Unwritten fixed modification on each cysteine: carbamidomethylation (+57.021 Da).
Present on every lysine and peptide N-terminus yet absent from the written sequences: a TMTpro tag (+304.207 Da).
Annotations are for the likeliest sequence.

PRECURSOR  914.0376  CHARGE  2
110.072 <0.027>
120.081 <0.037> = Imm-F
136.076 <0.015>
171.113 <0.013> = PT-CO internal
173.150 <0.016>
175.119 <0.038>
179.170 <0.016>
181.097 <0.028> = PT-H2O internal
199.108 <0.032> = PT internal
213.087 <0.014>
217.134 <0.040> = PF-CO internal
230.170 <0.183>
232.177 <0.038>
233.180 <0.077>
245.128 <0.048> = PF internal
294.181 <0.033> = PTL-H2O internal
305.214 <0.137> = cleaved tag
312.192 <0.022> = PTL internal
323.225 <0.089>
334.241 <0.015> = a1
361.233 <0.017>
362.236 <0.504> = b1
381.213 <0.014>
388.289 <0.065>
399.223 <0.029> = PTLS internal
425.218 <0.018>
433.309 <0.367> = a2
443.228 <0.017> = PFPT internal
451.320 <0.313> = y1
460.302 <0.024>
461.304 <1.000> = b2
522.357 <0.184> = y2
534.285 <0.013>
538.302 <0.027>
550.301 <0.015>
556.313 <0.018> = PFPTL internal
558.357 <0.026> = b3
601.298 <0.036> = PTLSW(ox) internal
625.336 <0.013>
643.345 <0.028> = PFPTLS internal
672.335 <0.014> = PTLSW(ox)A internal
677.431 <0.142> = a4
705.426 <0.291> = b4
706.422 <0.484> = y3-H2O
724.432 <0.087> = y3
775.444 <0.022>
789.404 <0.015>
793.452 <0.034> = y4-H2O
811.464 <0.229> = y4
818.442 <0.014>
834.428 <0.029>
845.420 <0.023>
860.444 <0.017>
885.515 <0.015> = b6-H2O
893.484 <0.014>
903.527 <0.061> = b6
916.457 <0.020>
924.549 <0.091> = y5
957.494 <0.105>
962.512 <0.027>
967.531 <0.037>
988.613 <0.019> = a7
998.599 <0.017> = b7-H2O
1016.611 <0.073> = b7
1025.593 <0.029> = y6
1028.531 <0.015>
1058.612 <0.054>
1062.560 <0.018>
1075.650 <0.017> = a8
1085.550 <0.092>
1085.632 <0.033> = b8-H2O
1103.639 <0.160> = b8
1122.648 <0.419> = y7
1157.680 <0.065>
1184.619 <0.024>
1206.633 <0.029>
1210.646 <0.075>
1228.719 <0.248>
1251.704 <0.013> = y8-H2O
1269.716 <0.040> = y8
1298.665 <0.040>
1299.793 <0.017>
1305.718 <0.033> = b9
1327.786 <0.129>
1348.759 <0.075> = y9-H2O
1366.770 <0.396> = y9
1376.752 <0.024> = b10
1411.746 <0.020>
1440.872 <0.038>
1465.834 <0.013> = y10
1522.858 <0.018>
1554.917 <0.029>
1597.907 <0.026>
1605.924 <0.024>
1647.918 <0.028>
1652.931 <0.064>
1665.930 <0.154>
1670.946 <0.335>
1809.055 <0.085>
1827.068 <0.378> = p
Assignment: GVPFPTLSW(ox)AK 90%
Bond coverage: 10 of 10; Protein: Titin (TTN, A0A9F5I8Y1); Stretches of unproven order: none

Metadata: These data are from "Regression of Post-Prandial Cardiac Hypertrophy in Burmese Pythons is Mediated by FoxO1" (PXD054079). The sample was obtained from Python bivittatus. Sample details: material: heart ventricle tissue; mixed: pooled feeding timepoints (TMT multiplex). The peptides come from proteins digested with trypsin. Data were collected on Q Exactive HF-X. The software merged each recognised isotope cluster into one peak at charge 1.